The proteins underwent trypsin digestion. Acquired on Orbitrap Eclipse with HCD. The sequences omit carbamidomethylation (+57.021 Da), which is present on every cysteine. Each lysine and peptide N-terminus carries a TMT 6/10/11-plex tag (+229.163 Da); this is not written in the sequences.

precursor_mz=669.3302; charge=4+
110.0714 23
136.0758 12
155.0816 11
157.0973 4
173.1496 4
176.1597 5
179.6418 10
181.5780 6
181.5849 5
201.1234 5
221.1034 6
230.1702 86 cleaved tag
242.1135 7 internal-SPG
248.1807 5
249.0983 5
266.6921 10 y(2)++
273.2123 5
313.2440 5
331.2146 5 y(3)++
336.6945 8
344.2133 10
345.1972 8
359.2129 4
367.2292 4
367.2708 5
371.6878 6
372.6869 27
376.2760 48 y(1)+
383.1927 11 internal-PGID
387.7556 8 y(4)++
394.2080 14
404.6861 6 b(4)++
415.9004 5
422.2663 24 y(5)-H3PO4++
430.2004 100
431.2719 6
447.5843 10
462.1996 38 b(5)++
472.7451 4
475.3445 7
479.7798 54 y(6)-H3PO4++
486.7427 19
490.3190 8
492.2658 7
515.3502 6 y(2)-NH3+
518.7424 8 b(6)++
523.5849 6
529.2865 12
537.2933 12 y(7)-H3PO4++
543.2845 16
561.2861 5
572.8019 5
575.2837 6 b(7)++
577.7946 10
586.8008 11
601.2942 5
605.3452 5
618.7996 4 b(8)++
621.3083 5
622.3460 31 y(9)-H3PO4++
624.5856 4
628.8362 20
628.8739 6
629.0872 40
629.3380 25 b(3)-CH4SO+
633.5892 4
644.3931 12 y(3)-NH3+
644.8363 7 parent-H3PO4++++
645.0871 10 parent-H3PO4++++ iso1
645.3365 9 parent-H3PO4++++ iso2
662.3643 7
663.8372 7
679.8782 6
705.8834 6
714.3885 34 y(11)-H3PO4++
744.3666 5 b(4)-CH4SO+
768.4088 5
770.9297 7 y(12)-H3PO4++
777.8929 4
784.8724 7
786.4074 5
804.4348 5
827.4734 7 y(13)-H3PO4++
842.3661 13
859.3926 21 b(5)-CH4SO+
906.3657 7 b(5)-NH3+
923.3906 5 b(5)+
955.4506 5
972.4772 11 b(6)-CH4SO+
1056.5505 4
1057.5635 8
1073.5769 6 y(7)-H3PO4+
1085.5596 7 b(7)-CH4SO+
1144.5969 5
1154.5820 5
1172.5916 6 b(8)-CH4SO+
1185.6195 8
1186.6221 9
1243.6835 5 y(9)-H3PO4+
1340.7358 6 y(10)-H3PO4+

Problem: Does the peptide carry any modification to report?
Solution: Yes, this peptide carries oxidation on M2 and phosphorylation on S14.

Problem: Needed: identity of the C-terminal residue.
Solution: K = lysine.

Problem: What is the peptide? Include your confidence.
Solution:
#1 RM[Oxidation]CDDLLSPGIDDS[Phospho]IERK	secure, 99%

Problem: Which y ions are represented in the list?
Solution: y1, y2, y3 and y4.

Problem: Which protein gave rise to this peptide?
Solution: Uncharacterized protein (PF3D7_0825000, C0H4X7), residues 943 to 960.